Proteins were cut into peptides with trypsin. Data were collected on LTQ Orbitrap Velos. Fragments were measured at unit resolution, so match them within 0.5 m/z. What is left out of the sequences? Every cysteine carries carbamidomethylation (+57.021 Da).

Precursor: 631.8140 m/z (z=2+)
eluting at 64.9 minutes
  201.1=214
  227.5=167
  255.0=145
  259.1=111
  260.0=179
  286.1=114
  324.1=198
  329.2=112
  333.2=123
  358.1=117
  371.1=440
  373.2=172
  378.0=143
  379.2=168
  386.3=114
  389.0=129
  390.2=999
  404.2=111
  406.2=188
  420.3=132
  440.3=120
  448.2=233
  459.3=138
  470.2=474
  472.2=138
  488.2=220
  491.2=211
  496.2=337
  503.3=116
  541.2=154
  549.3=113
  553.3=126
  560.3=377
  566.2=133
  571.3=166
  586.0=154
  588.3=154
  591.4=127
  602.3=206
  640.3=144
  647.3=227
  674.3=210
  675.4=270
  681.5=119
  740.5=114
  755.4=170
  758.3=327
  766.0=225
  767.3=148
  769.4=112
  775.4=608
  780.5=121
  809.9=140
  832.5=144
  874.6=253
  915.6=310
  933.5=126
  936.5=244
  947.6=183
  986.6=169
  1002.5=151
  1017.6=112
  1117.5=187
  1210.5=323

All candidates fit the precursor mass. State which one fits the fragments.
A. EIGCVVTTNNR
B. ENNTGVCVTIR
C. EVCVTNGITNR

The answer is C. Per candidate, the matched b and y ions number 0 for A, 6 for B and 8 for C.

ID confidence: 99%
Marked peaks:
| m/z | ion |
|---|---|
| 201.1 | a2 |
| 371.1 | b3-H2O |
| 373.2 | y3-NH3 |
| 389.0 | b3 |
| 390.2 | y3 |
| 470.2 | b4-H2O |
| 488.2 | b4 |
| 503.3 | y4 |
| 560.3 | y5 |
| 571.3 | b5-H2O |
| 674.3 | y6 |
| 758.3 | y7-NH3 |
| 775.4 | y7 |
| 874.6 | y8 |